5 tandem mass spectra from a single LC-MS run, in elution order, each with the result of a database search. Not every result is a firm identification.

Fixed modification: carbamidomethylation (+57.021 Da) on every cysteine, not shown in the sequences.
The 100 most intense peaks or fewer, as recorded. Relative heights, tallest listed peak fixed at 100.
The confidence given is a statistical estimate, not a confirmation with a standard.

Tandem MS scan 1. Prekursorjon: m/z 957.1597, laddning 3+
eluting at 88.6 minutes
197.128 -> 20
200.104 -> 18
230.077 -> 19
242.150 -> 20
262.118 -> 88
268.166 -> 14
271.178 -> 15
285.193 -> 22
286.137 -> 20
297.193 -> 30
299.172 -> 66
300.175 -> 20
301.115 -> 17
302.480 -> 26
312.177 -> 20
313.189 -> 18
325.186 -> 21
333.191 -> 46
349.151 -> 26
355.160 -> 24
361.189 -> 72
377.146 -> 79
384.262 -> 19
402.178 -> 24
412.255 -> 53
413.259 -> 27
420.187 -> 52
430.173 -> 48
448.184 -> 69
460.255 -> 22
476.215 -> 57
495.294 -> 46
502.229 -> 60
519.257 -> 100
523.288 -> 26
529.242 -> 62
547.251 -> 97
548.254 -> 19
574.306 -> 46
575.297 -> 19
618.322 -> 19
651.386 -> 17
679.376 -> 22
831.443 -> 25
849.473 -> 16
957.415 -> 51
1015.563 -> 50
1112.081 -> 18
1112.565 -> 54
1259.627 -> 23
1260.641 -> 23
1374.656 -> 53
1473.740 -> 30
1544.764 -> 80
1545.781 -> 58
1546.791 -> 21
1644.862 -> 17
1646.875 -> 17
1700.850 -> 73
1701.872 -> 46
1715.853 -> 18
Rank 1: ADGGFVVPTGPGLGVAVDEDAIKEYVRH at M+1
How sure: 0.90
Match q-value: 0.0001
What each peak is:
312.177  y(2)
574.306  y(4)
831.443  y(6)
1015.563  y(8)
1259.627  y(10)
1374.656  y(11)
1473.740  y(12)
1544.764  y(13)
1700.850  y(15)
1112.081  y(21)++
301.115  b(4)
448.184  b(5)
547.251  b(6)
1112.565  y(9)-H2O
430.173  b(5)-H2O
529.242  b(6)-H2O
420.187  a(5)
519.257  a(6)
230.077  internal-DGG
262.118  internal-GGF
268.166  internal-PGL
286.137  internal-AVD
325.186  internal-GPGL
377.146  internal-DGGF
495.294  internal-PGLGVA
523.288  internal-PTGPGL
548.254  b(6) isotope
1260.641  y(10) isotope

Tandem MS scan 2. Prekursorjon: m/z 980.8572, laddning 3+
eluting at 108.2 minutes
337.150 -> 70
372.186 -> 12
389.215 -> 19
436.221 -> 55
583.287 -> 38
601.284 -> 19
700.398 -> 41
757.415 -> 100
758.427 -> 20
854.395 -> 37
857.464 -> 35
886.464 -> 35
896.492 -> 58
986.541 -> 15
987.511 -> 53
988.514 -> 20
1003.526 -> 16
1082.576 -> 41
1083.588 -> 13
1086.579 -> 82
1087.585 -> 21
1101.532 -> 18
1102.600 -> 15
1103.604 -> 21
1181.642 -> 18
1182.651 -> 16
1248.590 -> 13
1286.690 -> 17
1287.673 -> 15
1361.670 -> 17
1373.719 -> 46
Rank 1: RINEQLAAWVASGAVSSIVTEGPTIVDR at M+1
How sure: 0.90
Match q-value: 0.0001
What each peak is:
389.215  y(3)
700.398  y(6)
757.415  y(7)
886.464  y(8)
987.511  y(9)
1086.579  y(10)
1286.690  y(12)
1373.719  y(13)
896.492  b(8)
1082.576  b(9)
1181.642  b(10)
372.186  y(3)-NH3
988.514  y(9) isotope
1083.588  b(9) isotope
1087.585  y(10) isotope
1182.651  b(10) isotope

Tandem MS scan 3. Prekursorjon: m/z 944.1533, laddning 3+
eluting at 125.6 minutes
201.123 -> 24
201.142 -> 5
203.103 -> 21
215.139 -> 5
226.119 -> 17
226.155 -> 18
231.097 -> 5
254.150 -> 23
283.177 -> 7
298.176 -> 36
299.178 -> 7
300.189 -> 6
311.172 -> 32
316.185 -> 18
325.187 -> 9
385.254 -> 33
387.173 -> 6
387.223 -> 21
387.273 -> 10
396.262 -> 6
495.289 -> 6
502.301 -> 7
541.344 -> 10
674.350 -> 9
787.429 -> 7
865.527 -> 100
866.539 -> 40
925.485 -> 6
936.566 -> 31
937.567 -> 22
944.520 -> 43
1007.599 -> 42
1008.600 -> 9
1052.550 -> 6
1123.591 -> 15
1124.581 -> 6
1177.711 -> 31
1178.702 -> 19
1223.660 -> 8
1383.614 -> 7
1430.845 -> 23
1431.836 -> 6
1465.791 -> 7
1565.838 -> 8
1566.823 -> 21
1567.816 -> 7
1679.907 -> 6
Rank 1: SLVADM[Oxidation]FETMDAAPGVGLAAPQVGVPLR at M+2
How sure: 0.50
Other contenders: SLVADMFETM[Oxidation]DAAPGVGLAAPQVGVPLR at M+2 (prob. 0.40)
What each peak is, taking the likeliest candidate:
385.254  y(3)
541.344  y(5)
865.527  y(8)
936.566  y(9)
1007.599  y(10)
1177.711  y(12)
1430.845  y(15)
201.123  b(2)
300.189  b(3)
203.103  internal-ET-CO
226.119  internal-PQ
231.097  internal-ET
254.150  internal-PGV
311.172  internal-PGVG
325.187  internal-PQV
495.289  internal-PGVGLA
937.567  y(9) isotope
1008.600  y(10) isotope
1431.836  y(15) isotope

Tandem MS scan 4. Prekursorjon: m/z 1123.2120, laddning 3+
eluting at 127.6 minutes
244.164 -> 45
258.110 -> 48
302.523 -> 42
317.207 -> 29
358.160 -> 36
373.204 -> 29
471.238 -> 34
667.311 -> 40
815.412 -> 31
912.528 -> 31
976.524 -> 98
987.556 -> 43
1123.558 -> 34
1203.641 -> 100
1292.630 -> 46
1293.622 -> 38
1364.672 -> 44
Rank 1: VVSPSTPNDAYWMIQEAIASNDPVIFM[Oxidation]EPK at M+2
How sure: 0.55
Other contenders: other (prob. 0.45)
What each peak is:
244.164  y(2)
373.204  y(3)
667.311  y(5)
976.524  y(8)
1292.630  y(11)
1293.622  y(11) isotope

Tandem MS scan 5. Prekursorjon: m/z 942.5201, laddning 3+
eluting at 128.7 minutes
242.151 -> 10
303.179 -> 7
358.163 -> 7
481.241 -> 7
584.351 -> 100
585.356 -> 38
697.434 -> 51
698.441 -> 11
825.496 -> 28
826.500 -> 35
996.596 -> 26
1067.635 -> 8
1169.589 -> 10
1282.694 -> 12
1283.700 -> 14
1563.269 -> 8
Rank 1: ATGPTAALLQDELLFTDAGLQLPALQR at M+2
How sure: 0.60
Other contenders: other (prob. 0.40)
What each peak is:
303.179  y(2)
584.351  y(5)
697.434  y(6)
825.496  y(7)
1282.694  y(12)
481.241  b(6)-H2O
242.151  internal-LQ
358.163  internal-DEL
585.356  y(5) isotope
698.441  y(6) isotope
826.500  y(7) isotope
1283.700  y(12) isotope

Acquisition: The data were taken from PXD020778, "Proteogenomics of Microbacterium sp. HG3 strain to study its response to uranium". The specimen is from Microbacterium sp. Conditions of this sample: strain: HG3. Enzyme used for proteolysis: trypsin. Acquisition was done on Q Exactive HF.